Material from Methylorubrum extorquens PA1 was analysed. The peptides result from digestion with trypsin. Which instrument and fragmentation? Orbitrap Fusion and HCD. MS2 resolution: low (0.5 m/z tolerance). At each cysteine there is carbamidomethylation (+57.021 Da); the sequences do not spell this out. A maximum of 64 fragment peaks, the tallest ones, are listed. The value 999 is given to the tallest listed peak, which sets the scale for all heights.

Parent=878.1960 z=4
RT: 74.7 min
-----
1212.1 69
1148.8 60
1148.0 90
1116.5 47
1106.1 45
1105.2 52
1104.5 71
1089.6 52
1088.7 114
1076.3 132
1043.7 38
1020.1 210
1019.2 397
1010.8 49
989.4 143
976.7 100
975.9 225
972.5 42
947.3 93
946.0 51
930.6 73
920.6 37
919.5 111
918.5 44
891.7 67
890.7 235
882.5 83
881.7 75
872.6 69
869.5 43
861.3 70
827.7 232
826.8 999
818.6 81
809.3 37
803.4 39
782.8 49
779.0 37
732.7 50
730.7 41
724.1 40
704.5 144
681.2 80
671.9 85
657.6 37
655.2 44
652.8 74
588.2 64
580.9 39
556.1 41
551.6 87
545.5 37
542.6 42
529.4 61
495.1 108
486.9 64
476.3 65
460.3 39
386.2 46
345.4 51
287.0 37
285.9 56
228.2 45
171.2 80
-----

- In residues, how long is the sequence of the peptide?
  Residues: 33.

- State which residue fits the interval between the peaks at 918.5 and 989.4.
  The spacing comes out at 70.9. That corresponds to alanine (A), residue mass 71.0.

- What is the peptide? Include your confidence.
  RAMGLNCDAVQSGISGLQPFSCPLPSPRPLGAR (prob. 99%)

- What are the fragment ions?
  580.9 is y11^2, 704.5 is y13^2, 826.8 is y15^2, 890.7 is y16^2, 947.3 is y17^2, 975.9 is y18^2, 1019.2 is y19^2, 1148.0 is y22^2, 529.4 is b5, 803.4 is b7, 918.5 is b8, 989.4 is b9, 1088.7 is b10, 681.2 is b13^2, 809.3 is b16^2, 972.5 is b9-17, 495.1 is b9^2 or y5-18, 1089.6 is b10+i

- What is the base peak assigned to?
  The signal at m/z 826.8 corresponds to y15^2, namely the last 15 residues (PFSCPLPSPRPLGAR), charge 2+.

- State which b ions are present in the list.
  b5, b7, b8, b9, b10, b13 and b16.

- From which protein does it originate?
  Uncharacterized protein (TK0001_3328, A0A2N9ARY1), residues 54 to 86.